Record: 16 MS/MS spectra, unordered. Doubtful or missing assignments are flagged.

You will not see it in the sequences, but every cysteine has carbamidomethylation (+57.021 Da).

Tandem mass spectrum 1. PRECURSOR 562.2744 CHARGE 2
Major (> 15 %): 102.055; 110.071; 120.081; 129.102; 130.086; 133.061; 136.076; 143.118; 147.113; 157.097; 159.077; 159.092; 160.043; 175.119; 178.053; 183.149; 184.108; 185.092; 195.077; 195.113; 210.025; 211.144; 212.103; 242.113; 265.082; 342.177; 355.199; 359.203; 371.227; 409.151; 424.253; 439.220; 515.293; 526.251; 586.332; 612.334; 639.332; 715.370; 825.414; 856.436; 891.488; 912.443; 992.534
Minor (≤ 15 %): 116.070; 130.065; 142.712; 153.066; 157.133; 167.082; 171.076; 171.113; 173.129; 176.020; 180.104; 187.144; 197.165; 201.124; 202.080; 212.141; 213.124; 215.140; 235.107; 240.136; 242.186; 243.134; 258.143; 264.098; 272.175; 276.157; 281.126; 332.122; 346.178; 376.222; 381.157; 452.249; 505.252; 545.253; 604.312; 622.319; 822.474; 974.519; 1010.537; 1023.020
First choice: NPSWLSYEK
Match probability: 0.99
Mods: none; Error: -0.3 ppm; Explained intensity: 33%; Precursor neutral mass: 1122.534 Da; Order not fixed by the main ion series: none
Annotation: 102.055 = imm E, 129.102 = y1-H2O, 130.086 = y1-NH3, 136.076 = imm Y, 147.113 = y1, 159.092 = imm W, 184.108 = a2, 195.077 = b2-NH3, 212.103 = b2, 258.143 = y2-H2O, 276.157 = y2, 281.126 = b3-H2O, 439.220 = y3, 505.252 = y8++, 526.251 = y4, 639.332 = y5, 825.414 = y6, 912.443 = y7

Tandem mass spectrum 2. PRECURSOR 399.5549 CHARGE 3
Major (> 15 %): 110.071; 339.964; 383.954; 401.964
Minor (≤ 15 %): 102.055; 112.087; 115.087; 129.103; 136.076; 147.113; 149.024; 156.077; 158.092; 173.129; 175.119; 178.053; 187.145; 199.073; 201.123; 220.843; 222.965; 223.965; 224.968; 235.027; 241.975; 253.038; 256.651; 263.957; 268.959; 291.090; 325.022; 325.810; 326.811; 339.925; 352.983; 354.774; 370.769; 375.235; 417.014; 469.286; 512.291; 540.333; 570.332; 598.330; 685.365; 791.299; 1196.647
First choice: RLAAGESHVTR
Match probability: 0.50
Runners-up: RIAAGESHVTR (prob. 0.50)
Precursor neutral mass: 1195.643 Da
Annotation for the first candidate: 102.055 = imm E, 110.071 = imm H, 112.087 = imm R-NH3, 158.092 = y1-NH3, 175.119 = y1, 256.651 = y4++, 375.235 = y3, 469.286 = b5, 512.291 = y4, 570.332 = a6, 598.330 = b6, 685.365 = b7, 1196.647 = p

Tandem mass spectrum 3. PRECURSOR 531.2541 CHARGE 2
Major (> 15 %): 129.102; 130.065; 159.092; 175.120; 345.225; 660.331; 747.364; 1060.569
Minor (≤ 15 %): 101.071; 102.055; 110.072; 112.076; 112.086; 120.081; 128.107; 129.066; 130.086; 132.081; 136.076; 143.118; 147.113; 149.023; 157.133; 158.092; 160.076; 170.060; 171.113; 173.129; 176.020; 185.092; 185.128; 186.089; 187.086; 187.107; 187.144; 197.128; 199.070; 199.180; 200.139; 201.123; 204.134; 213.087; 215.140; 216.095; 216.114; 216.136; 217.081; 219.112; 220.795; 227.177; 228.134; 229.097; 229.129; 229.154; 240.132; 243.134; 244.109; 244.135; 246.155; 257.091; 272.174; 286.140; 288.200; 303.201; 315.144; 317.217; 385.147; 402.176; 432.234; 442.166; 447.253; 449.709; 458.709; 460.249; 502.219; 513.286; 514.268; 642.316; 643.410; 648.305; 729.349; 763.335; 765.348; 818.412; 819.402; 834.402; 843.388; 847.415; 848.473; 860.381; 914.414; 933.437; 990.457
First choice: AGWSEADVAR
Match probability: 0.99
Mods: none; Error: -0.1 ppm; Explained intensity: 48%; Precursor neutral mass: 1060.494 Da; Order not fixed by the main ion series: E5-A6
Annotation: 101.071 = a2, 102.055 = imm E, 112.086 = imm R-NH3, 129.066 = b2, 143.118 = int(VA-CO), 158.092 = y1-NH3, 159.092 = imm W, 171.113 = int(VA), 175.120 = y1, 199.070 = int(SE-H2O), 216.114 = int(GW-CO), 217.081 = int(SE), 229.129 = y2-NH3, 244.109 = int(GW), 246.155 = y2, 286.140 = int(ADV), 315.144 = b3, 345.225 = y3, 402.176 = b4, 458.709 = y8-NH3++, 460.249 = y4, 513.286 = y5-H2O, 514.268 = y5-NH3, 642.316 = y6-H2O, 660.331 = y6, 729.349 = y7-H2O, 747.364 = y7, 933.437 = y8, 990.457 = y9

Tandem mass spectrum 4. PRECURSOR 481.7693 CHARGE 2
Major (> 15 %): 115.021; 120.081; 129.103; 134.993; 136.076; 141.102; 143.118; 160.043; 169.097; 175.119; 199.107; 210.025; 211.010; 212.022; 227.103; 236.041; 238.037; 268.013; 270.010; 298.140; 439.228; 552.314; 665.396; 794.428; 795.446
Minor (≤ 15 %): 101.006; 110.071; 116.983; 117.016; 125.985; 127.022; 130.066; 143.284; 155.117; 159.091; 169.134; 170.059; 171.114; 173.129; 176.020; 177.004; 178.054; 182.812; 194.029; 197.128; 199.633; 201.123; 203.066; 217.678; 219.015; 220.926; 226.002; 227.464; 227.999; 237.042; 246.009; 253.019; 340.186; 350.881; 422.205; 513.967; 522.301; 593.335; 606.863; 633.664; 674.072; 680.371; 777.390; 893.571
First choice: APELITYR
Match probability: 0.99
Mods: none; Error: +0.8 ppm; Explained intensity: 18%; Precursor neutral mass: 961.524 Da; Order not fixed by the main ion series: A1-P2, T6-Y7
Annotation: 136.076 = imm Y, 141.102 = a2, 169.097 = b2, 175.119 = y1, 298.140 = b3, 340.186 = int(PEL), 422.205 = y3-NH3, 439.228 = y3, 552.314 = y4, 665.396 = y5

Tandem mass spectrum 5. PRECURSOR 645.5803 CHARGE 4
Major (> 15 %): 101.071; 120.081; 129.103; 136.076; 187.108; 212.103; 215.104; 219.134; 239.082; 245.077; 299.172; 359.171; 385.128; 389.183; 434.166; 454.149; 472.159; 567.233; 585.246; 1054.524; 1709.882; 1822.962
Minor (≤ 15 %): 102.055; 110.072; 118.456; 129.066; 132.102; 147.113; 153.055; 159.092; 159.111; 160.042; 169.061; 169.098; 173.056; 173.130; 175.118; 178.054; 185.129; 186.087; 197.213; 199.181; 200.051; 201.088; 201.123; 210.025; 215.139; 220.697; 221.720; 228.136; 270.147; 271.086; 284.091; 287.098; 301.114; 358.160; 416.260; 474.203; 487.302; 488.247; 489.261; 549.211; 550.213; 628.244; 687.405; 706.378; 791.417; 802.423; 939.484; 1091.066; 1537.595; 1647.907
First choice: VDGQDELIEAEVVKDHDSLAGLAR
Match probability: 0.90
Mods: none; Error: +1.8 ppm; Explained intensity: 21%; Precursor neutral mass: 2578.292 Da; Order not fixed by the main ion series: V1-D2, G3-L7, E9-K14, H16-D17, S18-L19, G21-A23
Annotation: 101.071 = imm Q, 102.055 = imm E, 110.072 = imm H, 175.118 = y1, 187.108 = a2, 215.104 = b2, 416.260 = y4, 487.302 = y5, 687.405 = y7, 939.484 = y9, 1054.524 = y10, 1709.882 = y16, 1822.962 = y17

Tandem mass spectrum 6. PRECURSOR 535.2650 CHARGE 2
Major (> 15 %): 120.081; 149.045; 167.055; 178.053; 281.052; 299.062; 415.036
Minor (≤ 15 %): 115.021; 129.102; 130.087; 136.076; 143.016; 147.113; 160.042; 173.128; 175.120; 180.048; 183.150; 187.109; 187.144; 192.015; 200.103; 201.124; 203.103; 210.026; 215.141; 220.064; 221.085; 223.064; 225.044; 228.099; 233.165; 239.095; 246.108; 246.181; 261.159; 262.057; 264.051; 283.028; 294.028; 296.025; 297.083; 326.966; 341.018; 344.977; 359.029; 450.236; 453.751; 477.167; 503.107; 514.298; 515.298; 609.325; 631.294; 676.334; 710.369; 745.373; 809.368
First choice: FLTEEM[+15.9949]GVK
Match probability: 0.90
Mods: oxidation on M6; Error: -0.7 ppm; Explained intensity: 15%; Precursor neutral mass: 1068.515 Da; Order not fixed by the main ion series: F1-L2, T3-E5, M6-G7
Annotation: 120.081 = imm F, 129.102 = y1-H2O, 130.087 = y1-NH3, 147.113 = y1, 233.165 = a2, 246.181 = y2, 261.159 = b2, 450.236 = y4, 745.373 = y7-CH4SO, 809.368 = y7

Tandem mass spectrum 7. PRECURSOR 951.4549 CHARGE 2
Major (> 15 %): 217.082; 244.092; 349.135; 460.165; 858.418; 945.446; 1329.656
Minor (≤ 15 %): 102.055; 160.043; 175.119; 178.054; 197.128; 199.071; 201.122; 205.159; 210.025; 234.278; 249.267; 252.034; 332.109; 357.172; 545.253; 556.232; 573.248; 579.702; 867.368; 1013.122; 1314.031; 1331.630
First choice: SEDQLPSSLSPACNQLR
Match probability: 0.90
Mods: only the fixed ones; Error: +0.2 ppm; Explained intensity: 74%; Precursor neutral mass: 1900.895 Da; Order not fixed by the main ion series: S1-E2, P6-L9, P11-L16
Annotation: 102.055 = imm E, 175.119 = y1, 199.071 = b2-H2O, 201.122 = int(SL), 217.082 = b2, 244.092 = int(DQ), 332.109 = b3, 460.165 = b4, 545.253 = a5, 556.232 = b5-NH3, 573.248 = b5, 858.418 = y7, 945.446 = y8, 1329.656 = y12

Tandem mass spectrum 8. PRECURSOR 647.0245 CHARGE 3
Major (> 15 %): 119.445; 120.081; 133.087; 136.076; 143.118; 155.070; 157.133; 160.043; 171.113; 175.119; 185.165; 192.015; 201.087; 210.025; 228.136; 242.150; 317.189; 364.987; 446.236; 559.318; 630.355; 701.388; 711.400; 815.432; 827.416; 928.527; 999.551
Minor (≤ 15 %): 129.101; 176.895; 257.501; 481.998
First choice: GIAEQTNLLALNAAIEAAR
Match probability: 0.99
Mods: none; Error: -0.9 ppm; Explained intensity: 63%; Precursor neutral mass: 1938.052 Da; Order not fixed by the main ion series: G1-I2, E4-L8
Annotation: 143.118 = a2, 171.113 = b2, 175.119 = y1, 201.087 = int(AE), 242.150 = b3, 317.189 = y3, 446.236 = y4, 559.318 = y5, 630.355 = y6, 701.388 = y7, 815.432 = y8, 827.416 = b8, 928.527 = y9, 999.551 = y10

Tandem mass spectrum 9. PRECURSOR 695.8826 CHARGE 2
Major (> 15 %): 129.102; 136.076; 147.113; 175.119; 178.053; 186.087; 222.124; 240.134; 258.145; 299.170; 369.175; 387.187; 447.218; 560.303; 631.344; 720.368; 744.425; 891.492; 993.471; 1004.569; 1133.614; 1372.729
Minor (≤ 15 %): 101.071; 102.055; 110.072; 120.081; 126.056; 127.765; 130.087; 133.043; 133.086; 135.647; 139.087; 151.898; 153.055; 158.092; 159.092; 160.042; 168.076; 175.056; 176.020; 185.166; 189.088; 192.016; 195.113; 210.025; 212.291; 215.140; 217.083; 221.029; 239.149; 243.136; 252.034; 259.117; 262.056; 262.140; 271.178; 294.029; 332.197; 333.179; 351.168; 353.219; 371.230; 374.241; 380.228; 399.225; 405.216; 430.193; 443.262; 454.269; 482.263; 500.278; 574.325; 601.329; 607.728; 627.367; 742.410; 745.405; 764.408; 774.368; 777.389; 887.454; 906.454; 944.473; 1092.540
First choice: EKEIFLALNADK
Match probability: 0.99
Mods: none; Error: +0.2 ppm; Explained intensity: 62%; Precursor neutral mass: 1389.751 Da; Order not fixed by the main ion series: E1-K2
Annotation: 102.055 = a1, 120.081 = imm F, 129.102 = y1-H2O, 130.087 = y1-NH3, 147.113 = y1, 158.092 = int(NA-CO), 186.087 = int(NA), 215.140 = int(EI-CO), 240.134 = b2-H2O, 243.136 = int(EI), 258.145 = b2, 262.140 = y2, 299.170 = int(ALN), 332.197 = int(FLA), 333.179 = y3, 353.219 = int(KEI-H2O), 369.175 = b3-H2O, 371.230 = int(KEI), 374.241 = int(IFL), 387.187 = b3, 430.193 = y4-NH3, 447.218 = y4, 482.263 = b4-H2O, 500.278 = b4, 560.303 = y5, 631.344 = y6, 742.410 = b6-H2O, 744.425 = y7, 891.492 = y8, 1004.569 = y9, 1133.614 = y10

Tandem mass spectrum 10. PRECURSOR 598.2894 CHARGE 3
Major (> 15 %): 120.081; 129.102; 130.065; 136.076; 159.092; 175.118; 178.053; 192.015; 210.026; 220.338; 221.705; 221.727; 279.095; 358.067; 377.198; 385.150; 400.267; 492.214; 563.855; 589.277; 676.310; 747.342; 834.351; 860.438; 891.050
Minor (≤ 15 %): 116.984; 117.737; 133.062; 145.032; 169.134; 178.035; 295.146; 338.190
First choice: GGDLNYDVVIASPDAMR
Match probability: 0.99
Mods: none; Error: +0.1 ppm; Explained intensity: 37%; Precursor neutral mass: 1791.846 Da; Order not fixed by the main ion series: G1-V8, A15-M16
Annotation: 136.076 = imm Y, 175.118 = y1, 295.146 = y5++, 377.198 = y3, 492.214 = y4, 589.277 = y5, 676.310 = y6, 747.342 = y7, 834.351 = b8, 860.438 = y8

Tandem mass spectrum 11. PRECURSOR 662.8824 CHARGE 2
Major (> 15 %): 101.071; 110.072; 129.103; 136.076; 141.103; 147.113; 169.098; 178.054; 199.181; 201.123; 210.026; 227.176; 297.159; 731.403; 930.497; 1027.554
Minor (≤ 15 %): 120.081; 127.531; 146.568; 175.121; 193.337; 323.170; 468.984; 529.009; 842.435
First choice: LLAPAQGNSLNVK
Match probability: 0.90
Mods: none; Error: -0.6 ppm; Explained intensity: 63%; Precursor neutral mass: 1323.750 Da; Order not fixed by the main ion series: A5-Q6, G7-V12
Annotation: 101.071 = imm Q, 129.103 = y1-H2O, 141.103 = int(AP-CO), 147.113 = y1, 169.098 = int(AP), 199.181 = a2, 201.123 = int(SL), 227.176 = b2, 731.403 = y7, 842.435 = y8-NH3, 930.497 = y9, 1027.554 = y10

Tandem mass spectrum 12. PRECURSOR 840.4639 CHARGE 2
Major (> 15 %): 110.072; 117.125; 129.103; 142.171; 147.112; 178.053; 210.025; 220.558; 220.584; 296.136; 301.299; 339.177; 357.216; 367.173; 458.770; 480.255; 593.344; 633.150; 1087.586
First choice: TGHALLHTLYQANLK
Match probability: 0.90
Mods: none; Error: -1.3 ppm; Explained intensity: 61%; Precursor neutral mass: 1678.913 Da; Order not fixed by the main ion series: T1-H3, H7-L14
Annotation: 110.072 = imm H, 129.103 = y1-H2O, 147.112 = y1, 296.136 = b3, 339.177 = a4, 357.216 = y3-NH3, 367.173 = b4, 480.255 = b5, 593.344 = b6, 1087.586 = y9

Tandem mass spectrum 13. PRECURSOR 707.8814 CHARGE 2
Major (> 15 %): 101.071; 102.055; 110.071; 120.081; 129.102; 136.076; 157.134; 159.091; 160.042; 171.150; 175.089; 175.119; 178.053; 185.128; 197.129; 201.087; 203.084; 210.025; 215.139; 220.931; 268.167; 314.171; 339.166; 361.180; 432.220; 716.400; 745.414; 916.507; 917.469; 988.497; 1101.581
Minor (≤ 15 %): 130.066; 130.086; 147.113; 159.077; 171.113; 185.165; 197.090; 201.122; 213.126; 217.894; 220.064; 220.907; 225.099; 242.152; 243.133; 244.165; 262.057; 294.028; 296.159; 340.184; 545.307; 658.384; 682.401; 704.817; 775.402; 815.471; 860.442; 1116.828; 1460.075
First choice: LAELAGDSLLAGER
Match probability: 0.99
Mods: none; Error: +1.3 ppm; Explained intensity: 49%; Precursor neutral mass: 1413.748 Da; Order not fixed by the main ion series: L1-A2, G12-E13
Annotation: 102.055 = imm E, 157.134 = a2, 175.119 = y1, 185.128 = b2, 201.087 = int(AE), 201.122 = int(SL), 215.139 = int(EL-CO), 243.133 = int(EL), 296.159 = b3-H2O, 314.171 = b3, 361.180 = y3, 432.220 = y4, 545.307 = y5, 658.384 = y6, 745.414 = y7, 860.442 = y8, 917.469 = y9, 988.497 = y10, 1101.581 = y11

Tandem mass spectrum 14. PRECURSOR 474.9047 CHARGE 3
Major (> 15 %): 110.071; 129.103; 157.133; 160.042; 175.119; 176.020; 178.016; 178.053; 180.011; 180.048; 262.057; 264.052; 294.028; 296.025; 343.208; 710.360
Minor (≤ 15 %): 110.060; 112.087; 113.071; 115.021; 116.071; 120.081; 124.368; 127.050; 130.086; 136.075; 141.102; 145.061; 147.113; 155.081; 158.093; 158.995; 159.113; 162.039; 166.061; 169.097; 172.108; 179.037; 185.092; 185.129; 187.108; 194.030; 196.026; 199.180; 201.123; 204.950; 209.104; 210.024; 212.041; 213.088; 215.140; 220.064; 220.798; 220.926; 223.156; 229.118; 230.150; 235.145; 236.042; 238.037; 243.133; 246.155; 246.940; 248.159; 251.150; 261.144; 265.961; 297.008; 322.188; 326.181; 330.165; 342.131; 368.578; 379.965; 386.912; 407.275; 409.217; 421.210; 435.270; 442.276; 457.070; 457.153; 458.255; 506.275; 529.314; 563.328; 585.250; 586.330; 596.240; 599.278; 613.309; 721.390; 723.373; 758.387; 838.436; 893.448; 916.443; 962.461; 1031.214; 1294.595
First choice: KPDEDKPGFFSR
Match probability: 0.90
Mods: none; Error: -1.2 ppm; Explained intensity: 9%; Precursor neutral mass: 1421.692 Da; Order not fixed by the main ion series: D3-D5, G8-F9, F10-S11
Annotation: 112.087 = imm R-NH3, 120.081 = imm F, 158.093 = y1-NH3, 175.119 = y1, 409.217 = y3, 585.250 = b5, 599.278 = y10++, 613.309 = y5, 710.360 = y6, 1294.595 = y11

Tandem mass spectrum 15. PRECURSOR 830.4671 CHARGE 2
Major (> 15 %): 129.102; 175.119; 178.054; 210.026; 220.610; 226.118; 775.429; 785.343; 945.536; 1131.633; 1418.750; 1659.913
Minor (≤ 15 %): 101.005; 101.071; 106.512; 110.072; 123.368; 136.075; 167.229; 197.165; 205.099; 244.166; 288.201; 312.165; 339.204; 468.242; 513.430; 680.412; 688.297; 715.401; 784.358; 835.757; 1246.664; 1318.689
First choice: KITADSVGLGLTSELR
Match probability: 0.90
Mods: none; Error: -0.4 ppm; Explained intensity: 26%; Precursor neutral mass: 1658.920 Da; Order not fixed by the main ion series: K1-I2, T3-A4, S6-V7, G8-L9, G10-E14
Annotation: 175.119 = y1, 288.201 = y2, 715.401 = b7, 775.429 = y7, 945.536 = y9, 1131.633 = y11, 1246.664 = y12, 1418.750 = y14

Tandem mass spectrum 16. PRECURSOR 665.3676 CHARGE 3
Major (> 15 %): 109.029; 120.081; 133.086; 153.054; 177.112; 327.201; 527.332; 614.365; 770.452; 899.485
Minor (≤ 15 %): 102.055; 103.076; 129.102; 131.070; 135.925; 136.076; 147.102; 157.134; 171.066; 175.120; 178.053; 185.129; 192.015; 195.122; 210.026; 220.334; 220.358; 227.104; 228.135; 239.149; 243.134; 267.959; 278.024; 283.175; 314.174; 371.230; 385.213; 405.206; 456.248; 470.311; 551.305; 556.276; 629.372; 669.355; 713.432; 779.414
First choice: INDAIAALEALEGVSGPVVR
Match probability: 0.90
Mods: none; Error: -1.7 ppm; Explained intensity: 32%; Precursor neutral mass: 1993.081 Da; Order not fixed by the main ion series: I1-N2, D3-A7, L8-E12, P17-V19
Annotation: 102.055 = imm E, 175.120 = y1, 228.135 = b2, 314.174 = int(ALE), 327.201 = int(AIAA), 470.311 = y4, 527.332 = y5, 614.365 = y6, 669.355 = b7, 713.432 = y7, 770.452 = y8

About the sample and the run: Digestion: trypsin. The instrument in this experiment was Orbitrap Fusion. Multiply charged fragments may be listed at their singly charged m/z, since the data were charge-deconvoluted.